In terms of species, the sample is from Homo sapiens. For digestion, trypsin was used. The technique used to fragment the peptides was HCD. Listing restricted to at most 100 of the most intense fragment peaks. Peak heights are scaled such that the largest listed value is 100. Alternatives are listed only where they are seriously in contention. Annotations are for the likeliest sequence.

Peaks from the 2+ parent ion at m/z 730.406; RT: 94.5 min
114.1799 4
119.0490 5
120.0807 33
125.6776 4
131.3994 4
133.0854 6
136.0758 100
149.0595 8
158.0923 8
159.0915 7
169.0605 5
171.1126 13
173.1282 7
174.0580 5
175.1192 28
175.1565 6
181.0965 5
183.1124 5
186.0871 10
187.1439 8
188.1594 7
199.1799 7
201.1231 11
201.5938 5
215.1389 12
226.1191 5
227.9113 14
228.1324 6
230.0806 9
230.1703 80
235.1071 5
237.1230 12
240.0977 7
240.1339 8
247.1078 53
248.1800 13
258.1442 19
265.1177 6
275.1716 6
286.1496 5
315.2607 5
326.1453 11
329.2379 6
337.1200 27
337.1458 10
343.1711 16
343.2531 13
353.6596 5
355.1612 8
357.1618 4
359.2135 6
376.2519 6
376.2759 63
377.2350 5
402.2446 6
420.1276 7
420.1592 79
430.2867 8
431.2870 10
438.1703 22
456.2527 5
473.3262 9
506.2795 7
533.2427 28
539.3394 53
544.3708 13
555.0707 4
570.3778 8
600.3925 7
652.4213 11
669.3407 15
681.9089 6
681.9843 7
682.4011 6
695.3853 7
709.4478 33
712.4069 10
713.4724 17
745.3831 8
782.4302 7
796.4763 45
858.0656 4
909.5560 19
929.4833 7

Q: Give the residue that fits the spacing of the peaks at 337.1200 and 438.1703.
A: The peaks are 101.0503 apart, matching threonine (T) with residue mass 101.0477.

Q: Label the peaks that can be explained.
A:
136.0758,imm. Y
174.0580,b1
230.1703,whole tag
240.1339,int LSG-18
258.1442,int LSG
337.1200,b2
376.2759,y1
420.1592,b3-18
438.1703,b3
533.2427,b4-18
539.3394,y2
652.4213,y3
709.4478,y4
796.4763,y5
909.5560,y6

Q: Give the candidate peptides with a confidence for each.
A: [+42.0106]-MYTLLSGLYK[+229.1629] - secure, 99%

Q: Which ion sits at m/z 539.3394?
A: The peak at m/z 539.3394 is y2: the last 2 residues (YK), charge 1+.